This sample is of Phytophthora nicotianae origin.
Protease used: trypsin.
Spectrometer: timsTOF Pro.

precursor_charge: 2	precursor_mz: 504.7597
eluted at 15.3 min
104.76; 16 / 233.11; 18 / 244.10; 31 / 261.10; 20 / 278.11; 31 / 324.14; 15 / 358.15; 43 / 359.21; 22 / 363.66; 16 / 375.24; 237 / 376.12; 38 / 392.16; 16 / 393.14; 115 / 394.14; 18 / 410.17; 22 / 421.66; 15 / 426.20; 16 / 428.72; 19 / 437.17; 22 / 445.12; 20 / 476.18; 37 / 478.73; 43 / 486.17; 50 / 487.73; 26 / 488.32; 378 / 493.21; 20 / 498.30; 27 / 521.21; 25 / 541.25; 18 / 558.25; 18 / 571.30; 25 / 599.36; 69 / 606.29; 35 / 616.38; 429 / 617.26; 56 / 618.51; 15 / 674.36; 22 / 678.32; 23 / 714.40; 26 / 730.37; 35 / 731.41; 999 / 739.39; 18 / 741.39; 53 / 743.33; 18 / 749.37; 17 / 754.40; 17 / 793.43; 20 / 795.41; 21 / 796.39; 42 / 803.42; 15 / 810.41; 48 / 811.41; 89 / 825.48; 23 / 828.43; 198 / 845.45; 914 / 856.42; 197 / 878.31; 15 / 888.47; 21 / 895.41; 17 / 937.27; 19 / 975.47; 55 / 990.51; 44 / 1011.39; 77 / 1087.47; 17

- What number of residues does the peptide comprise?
  The peptide is 8 residues long.

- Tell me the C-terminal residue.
  R (arginine).

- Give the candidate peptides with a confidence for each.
  YNDQISLR, probability 0.99

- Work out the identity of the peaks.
  y3+ (375.24); y4+ (488.32); y5+ (616.38); y6+ (731.41); y7+ (845.45); b2+ (278.11); b3+ (393.14); y5-NH3+ (599.36); y7-NH3+ (828.43); b3-NH3+ (376.12); b5-NH3+ (617.26)

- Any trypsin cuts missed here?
  No.

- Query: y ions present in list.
  y3, y4, y5, y6 and y7.